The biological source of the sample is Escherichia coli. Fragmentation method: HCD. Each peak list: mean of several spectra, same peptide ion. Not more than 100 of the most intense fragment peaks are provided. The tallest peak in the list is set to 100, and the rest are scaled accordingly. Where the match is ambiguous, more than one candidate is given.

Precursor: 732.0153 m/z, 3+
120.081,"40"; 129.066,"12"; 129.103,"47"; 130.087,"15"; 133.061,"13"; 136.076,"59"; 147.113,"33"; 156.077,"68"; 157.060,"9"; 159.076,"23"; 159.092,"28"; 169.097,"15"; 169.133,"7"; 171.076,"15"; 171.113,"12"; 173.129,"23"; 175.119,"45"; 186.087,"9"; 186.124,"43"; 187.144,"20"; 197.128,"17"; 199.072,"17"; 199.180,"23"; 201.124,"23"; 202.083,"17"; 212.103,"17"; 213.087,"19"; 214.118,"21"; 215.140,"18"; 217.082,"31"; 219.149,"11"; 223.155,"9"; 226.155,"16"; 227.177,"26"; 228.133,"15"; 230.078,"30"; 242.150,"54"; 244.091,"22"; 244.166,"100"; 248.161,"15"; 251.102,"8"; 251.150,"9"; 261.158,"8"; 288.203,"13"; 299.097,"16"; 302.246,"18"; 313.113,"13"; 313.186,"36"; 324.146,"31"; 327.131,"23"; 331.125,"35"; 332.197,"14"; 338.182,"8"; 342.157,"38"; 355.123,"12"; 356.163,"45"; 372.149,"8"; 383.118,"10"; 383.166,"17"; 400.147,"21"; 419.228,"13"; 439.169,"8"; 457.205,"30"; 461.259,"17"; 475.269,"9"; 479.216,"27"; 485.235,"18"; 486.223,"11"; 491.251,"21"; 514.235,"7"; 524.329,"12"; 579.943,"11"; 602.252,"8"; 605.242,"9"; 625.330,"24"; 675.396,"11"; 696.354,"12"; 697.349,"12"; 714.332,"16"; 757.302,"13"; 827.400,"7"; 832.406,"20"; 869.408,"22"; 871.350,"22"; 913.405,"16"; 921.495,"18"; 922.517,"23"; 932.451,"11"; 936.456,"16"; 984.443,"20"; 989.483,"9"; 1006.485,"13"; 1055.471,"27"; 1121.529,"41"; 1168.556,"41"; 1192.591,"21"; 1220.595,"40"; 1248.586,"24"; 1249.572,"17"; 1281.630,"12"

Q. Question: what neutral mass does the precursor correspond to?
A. Evaluating 3 × (m/z − 1.00728) gives 2193.024 Da.

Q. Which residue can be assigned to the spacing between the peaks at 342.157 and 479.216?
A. The gap equals 137.059 and corresponds to histidine (H), which has a residue mass of 137.059.

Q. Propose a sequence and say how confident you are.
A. TN(+0.98)NSIASSHILALNYDHWH
Probability: 95%

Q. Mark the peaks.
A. immonium Y at 136.076, y1 at 156.077, immonium W at 159.092, b2-18 at 199.072, b2 at 217.082, b3-18 at 313.113, y2-18 at 324.146, b3 at 331.125, int SHI at 338.182, y2 at 342.157, int ASSH at 383.166, b4-18 at 400.147, int DHW at 439.169, b9(2+) at 457.205, y3 at 479.216, y5 at 757.302, y14(2+) at 832.406, y6 at 871.350, b9 at 913.405, y7 at 984.443, y17(2+) at 989.483, y8 at 1055.471, y9 at 1168.556, b12-18 at 1192.591, y10 at 1281.630

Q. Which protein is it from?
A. Nucleoside-specific channel-forming protein Tsx (tsx, P0A927), residues 232 to 250.

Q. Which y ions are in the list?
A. y1, y2, y3, y5, y6, y7, y8, y9, y10, y14 and y17.

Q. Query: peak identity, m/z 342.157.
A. Peak at m/z 342.157, assigned y2: the last 2 residues (WH), charge 1+.

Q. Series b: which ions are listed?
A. b2, b3 and b9.